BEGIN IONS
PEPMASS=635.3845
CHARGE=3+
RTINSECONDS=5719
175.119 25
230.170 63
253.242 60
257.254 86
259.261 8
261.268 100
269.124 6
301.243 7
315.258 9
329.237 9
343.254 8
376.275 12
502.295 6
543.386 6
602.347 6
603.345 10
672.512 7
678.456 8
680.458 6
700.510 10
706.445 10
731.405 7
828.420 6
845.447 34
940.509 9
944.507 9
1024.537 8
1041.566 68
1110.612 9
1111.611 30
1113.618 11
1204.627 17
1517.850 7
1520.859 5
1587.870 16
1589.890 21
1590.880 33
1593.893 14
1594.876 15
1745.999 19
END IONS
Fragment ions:
175.119	y1 +R
502.295	y4 +VVE
603.345	y5 +T
731.405	y6 +Q
845.447	y7 +N
944.507	y8 +V
1041.566	y9 +P
1204.627	y10 +Y
343.254	b1 +(+229.16)-L
700.510	b2 +K(+229.16)
828.420	y7-NH3
1024.537	y9-NH3
315.258	a1
672.512	a2
230.170	cleaved tag
Shortlist:
1. (+229.16)-LK(+229.16)YPVNQTVVER, probability 99%
Modifications: a TMT 6/10/11-plex tag on the N-terminus and a TMT 6/10/11-plex tag on K2 | Chemical formula: C81[13C]8H148N20[15N]2O23 | Calculated mass: 1903.1297 Da | Precursor error: +1.0 ppm | Share of listed intensity explained: 36% | Backbone bonds with an ion: 9 of 11 | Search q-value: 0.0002 | Protein: Phosphoinositide phospholipase C (MGAL_10B076916, A0A8B6EKP0) | Location: 647-658 | Measured neutral mass: 1903.132 Da

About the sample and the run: In terms of species, the sample is from Mytilus galloprovincialis. Sample conditions: run type: fraction series; material: gills; mixed conditions: control, solvent control (acetone) and TDCPP 10 µg/L at 7 and 28 days; extract: high pH reversed-phase peptide fraction; fraction: fraction 7. Proteolysis: trypsin. The spectra were recorded on LTQ Orbitrap Elite.